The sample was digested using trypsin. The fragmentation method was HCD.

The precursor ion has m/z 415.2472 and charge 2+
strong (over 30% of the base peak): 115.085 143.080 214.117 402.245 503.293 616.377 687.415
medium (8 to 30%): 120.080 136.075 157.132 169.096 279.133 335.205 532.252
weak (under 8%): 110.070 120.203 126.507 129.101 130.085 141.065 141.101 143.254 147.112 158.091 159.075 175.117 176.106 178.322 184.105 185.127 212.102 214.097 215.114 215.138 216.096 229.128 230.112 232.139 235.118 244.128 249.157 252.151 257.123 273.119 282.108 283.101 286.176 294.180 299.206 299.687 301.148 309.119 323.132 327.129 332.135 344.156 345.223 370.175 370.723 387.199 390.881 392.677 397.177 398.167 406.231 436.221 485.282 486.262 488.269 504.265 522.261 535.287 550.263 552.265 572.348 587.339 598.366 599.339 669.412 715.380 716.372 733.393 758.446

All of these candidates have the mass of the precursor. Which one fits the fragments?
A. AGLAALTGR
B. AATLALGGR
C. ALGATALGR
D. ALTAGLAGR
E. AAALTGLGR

E, i.e. AAALTGLGR.

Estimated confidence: 0.99
Identified fragments:
175.117,y1+
232.139,y2+
345.223,y3+
402.245,y4+
503.293,y5+
252.151,y5++
616.377,y6+
687.415,y7+
758.446,y8+
143.080,b2+
214.117,b3+
598.366,b7+
158.091,y1-NH3+
215.114,y2-NH3+
485.282,y5-H2O+
486.262,y5-NH3+
599.339,y6-NH3+
299.687,y6-H2O++
669.412,y7-H2O+
335.205,y7-H2O++
370.723,y8-H2O++
115.085,a2+
141.065,TG-H2O internal
157.132,AL-CO internal
159.075,TG internal
185.127,AL internal
215.138,LT internal
286.176,ALT internal